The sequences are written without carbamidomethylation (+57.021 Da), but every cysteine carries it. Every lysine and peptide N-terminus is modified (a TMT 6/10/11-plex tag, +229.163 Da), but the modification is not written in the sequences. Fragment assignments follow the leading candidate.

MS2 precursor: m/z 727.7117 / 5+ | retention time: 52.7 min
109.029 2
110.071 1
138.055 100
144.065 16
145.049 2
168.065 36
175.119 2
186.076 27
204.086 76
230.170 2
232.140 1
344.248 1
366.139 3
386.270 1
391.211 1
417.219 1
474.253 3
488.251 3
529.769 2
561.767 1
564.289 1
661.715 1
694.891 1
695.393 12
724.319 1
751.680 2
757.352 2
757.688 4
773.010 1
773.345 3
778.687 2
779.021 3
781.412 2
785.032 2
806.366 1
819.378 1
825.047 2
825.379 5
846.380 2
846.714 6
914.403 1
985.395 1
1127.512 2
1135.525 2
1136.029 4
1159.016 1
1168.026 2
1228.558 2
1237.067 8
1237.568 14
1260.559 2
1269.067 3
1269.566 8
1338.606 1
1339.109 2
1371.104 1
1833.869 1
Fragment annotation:
mz,ion
175.12,y1
232.14,y2
417.22,y4
564.29,y5
724.32,y6
985.40,y8
386.27,b1
781.41,b4
391.21,b4^2
488.25,b6^2
561.77,b7^2
138.06,ox HexNAc fragment
144.07,ox HexNAc fragment
168.07,ox HexNAc-2H2O
186.08,ox HexNAc-H2O
204.09,ox HexNAc
366.14,ox HexHexNAc
778.69,Y0^3
846.38,Y1^3
1269.07,Y1^2
110.07,imm H
230.17,tag ion
779.02,Y0^3 13C
846.71,Y1^3 13C
1269.57,Y1^2 13C
Matches:
  RHEEGHM[Oxidation]LN[Glycan:HexNAc4Hex3]CTCFGQGR with an M+2 precursor (fairly high)
Modified residues: oxidation on M7 and an N-glycan of composition HexNAc4Hex3 on N9 | Formula: C141[13C]4H231N36[15N]O65S3 | Monoisotopic mass: 3631.5174 Da | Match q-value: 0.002 | From protein: Fibronectin (Fn1, P11276) | Position in protein: 534-550 | Taxon: Mus musculus | Order taken from the database: H2-E4, G5-H6, L8-N9, C10-T11, G14-Q15

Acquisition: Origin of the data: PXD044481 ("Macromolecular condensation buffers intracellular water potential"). The material is from Mus musculus. The sample: material: primary lung fibroblasts; tmt channels: control, hypoosmotic, hyperosmotic, low temperature, high temperature (duplicates) mixed in one run. Enzymatic digestion was performed using trypsin. Acquired on Q Exactive with HCD.